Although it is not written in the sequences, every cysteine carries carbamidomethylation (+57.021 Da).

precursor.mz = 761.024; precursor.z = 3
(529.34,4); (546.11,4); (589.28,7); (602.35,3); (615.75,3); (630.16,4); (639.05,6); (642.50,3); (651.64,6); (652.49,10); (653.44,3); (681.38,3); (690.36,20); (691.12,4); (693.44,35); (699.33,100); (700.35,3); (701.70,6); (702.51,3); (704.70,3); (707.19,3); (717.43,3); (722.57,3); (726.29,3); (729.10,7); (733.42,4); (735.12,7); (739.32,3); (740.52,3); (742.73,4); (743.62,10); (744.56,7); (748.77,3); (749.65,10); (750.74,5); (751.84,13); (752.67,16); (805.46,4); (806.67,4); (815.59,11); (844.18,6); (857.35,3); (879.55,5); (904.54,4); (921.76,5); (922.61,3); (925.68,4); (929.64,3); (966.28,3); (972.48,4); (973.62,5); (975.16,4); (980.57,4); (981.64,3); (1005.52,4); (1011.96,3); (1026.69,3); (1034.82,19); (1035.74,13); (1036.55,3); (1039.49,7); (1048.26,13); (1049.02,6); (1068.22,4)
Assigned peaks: y6 at 652.49, y6 13C at 653.44, y20(3+) at 699.33, y15-18(2+) at 751.84, b16(2+) at 815.59, y8 at 879.55, y9 at 980.57, y9 13C at 981.64, b9 at 1005.52, y20(2+) at 1048.26
ID: GEPDFSKDEPAGATNLGYVGEK
ID confidence: 99%
Modifications: none; Molecular formula: C99H149N25O37; Theoretical neutral mass: 2280.0546 Da; Intensity explained: 34%; Backbone bonds with an ion: 5 of 21; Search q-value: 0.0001; Protein: Transporter (CGI_10012490, K1QN64); Location: 820-841

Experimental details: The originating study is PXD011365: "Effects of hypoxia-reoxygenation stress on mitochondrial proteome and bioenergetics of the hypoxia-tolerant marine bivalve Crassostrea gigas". Sample species: Magallana gigas. The sample: material: gill mitochondria; extract: phosphoprotein-enriched mitochondrial proteins. The proteins underwent trypsin digestion. Fragments were measured at unit resolution, so match them within 0.5 m/z.